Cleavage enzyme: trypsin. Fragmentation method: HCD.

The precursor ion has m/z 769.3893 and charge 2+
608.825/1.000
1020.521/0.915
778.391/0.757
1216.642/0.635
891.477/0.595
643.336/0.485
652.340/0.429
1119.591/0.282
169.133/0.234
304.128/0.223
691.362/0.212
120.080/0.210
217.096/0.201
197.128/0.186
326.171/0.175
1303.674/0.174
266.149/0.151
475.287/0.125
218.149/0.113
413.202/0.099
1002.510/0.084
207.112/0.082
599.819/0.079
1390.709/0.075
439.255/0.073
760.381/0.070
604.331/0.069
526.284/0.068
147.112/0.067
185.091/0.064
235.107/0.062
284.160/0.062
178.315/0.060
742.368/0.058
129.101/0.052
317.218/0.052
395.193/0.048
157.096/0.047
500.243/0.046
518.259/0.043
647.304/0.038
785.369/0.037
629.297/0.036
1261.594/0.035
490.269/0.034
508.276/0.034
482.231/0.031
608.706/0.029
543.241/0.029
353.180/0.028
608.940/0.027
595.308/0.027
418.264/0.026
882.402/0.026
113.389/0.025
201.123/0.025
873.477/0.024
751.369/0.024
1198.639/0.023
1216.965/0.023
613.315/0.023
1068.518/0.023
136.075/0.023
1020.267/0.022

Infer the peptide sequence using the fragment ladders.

Precursor record: m/z 769.3893 | charge 2+ | neutral mass 1536.764 Da.

Reading from the C-terminal end, the y series starts at water plus a proton (19.018):
y1 147.112: +128.094 = K
y2 218.149: +71.037 = A
y3 317.218: +99.069 = V
y4 418.264: +101.046 = T
y5 475.287: +57.023 = G
y6 604.331: +129.044 = E
y7 691.362: +87.031 = S
y8 778.391: +87.029 = S
y9 891.477: +113.086 = L/I
y10 1020.521: +129.044 = E
y11 1119.591: +99.070 = V
y12 1216.642: +97.051 = P
y13 1303.674: +87.032 = S
y14 1390.709: +87.035 = S
Going from the last y ion to the whole peptide (MH+): 147.06 = F

b ions: N-terminus first, starting mass one proton (1.007):
b2 235.107: +234.100 = a gap consistent with A + Y, or F + S, or H + P
b? 518.259: +283.152 = a gap consistent with P + W
b? 647.304: +129.045 = E
b? 760.381: +113.077 = L/I

The match is FSSPVELSSEGTVAK (calculated mass 1536.767 Da). The steps do not tell L from I, so the letters chosen there are not shown by the ladders.

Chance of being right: 99%
Peak labels: 120.080 (immonium F), 129.101 (y1-H2O+), 147.112 (y1+), 157.096 (int. SP-CO), 169.133 (int. PV-CO), 185.091 (int. SP), 197.128 (int. PV), 201.123 (y2-NH3+), 207.112 (a2+), 217.096 (b2-H2O+), 218.149 (y2+), 235.107 (b2+), 266.149 (int. SPV-H2O), 284.160 (int. SPV), 304.128 (b3-H2O+), 317.218 (y3+), 326.171 (int. PVE), 413.202 (int. SPVE), 418.264 (y4+), 439.255 (int. PVEL), 475.287 (y5+), 490.269 (a5+), 518.259 (b5+), 526.284 (int. PVELS), 599.819 (y12-H2O++), 604.331 (y6+), 608.825 (y12++), 613.315 (int. PVELSS), 629.297 (b6-H2O+), 643.336 (y13-H2O++), 647.304 (b6+), 652.340 (y13++), 691.362 (y7+), 760.381 (b7+), 778.391 (y8+), 891.477 (y9+), 1002.510 (y10-H2O+), 1020.521 (y10+), 1119.591 (y11+), 1198.639 (y12-H2O+), 1216.642 (y12+), 1303.674 (y13+), 1390.709 (y14+)